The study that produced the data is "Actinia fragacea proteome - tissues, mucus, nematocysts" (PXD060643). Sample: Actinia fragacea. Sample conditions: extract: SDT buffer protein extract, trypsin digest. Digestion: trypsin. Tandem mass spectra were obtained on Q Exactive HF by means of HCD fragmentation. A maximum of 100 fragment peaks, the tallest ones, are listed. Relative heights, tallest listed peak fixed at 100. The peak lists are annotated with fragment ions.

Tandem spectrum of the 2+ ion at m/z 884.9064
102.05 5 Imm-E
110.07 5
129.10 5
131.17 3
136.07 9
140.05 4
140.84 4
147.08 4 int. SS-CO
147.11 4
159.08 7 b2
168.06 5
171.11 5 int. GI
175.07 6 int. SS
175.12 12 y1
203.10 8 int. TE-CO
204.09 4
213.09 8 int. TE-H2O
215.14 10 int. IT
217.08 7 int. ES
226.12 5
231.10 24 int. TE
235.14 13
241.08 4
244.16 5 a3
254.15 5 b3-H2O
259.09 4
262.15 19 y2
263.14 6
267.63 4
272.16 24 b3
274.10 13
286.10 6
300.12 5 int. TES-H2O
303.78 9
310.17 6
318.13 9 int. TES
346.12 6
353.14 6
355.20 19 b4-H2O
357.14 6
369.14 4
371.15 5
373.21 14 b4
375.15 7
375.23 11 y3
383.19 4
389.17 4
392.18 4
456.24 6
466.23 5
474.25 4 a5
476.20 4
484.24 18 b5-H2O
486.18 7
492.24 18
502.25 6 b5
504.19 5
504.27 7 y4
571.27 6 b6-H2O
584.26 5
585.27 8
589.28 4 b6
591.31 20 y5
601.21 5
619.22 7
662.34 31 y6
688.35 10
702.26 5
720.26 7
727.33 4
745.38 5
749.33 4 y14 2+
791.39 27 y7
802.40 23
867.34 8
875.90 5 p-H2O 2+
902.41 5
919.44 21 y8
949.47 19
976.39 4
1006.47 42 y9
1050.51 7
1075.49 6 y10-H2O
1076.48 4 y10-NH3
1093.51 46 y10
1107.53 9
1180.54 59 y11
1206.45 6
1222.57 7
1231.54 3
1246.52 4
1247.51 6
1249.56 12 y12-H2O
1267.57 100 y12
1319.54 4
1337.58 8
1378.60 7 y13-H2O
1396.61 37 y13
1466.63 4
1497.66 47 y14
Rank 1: TGITESSSSQEASEISR
Confidence: 99%
Runners-up: none
Mods: none; Precursor mass error: -7.9 ppm